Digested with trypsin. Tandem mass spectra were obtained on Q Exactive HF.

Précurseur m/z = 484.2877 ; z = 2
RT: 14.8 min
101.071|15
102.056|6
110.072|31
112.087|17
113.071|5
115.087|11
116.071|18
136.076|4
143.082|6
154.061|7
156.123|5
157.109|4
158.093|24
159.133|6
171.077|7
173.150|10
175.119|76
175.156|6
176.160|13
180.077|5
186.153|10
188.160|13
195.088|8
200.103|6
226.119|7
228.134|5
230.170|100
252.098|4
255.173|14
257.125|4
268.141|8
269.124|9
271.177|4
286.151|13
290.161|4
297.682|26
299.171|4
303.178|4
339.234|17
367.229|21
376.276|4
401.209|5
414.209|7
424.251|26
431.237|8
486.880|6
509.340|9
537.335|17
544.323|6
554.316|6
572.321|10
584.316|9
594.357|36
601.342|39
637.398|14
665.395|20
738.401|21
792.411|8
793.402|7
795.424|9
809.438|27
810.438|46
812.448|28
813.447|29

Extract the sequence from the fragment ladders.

The neutral mass is 966.561 Da for the 2+ precursor at m/z 484.2877.

Here is the y series, read from the C-terminus and starting from water plus a proton (19.018):
y1 175.119: +156.101 = R
y2 303.178: +128.059 = Q
y(n) 431.237: +128.059 = a gap, perhaps Q, or A + G
y(n) 544.323: +113.086 = L/I
y(n) 601.342: +57.019 = G
Beyond the last y ion, up to the whole peptide (MH+): 366.23 = H with the terminal +229.16

b-ion ladder, read starting at the N-terminus, from a single proton (1.007):
b1 367.229: +366.222 = H with the terminal +229.16
b2 424.251: +57.022 = G
b3 537.335: +113.084 = L/I
b4 594.357: +57.022 = G
b5 665.395: +71.038 = A
Subtracting water and the last b ion from MH+: 284.16 = a gap, perhaps Q + R

The assignment is (tmt)-HGLGAQR, and calculation gives its mass as 966.556 Da. The steps do not tell L from I, so the letters chosen there are not shown by the ladders.

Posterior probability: 99%
Fragment ions: 101.071 = imm(Q); 110.072 = imm(H); 112.087 = imm(R-NH3); 157.109 = y1-H2O; 158.093 = y1-NH3; 175.119 = y1; 200.103 = AQ internal; 228.134 = GLG internal; 230.170 = tag ion; 257.125 = GAQ internal; 286.151 = y2-NH3; 297.682 = b4 2+; 299.171 = GLGA internal; 303.178 = y2; 339.234 = a1; 367.229 = b1; 414.209 = y4-NH3; 424.251 = b2; 431.237 = y4; 509.340 = a3; 537.335 = b3; 544.323 = y5; 584.316 = y6-NH3; 594.357 = b4; 601.342 = y6; 637.398 = a5; 665.395 = b5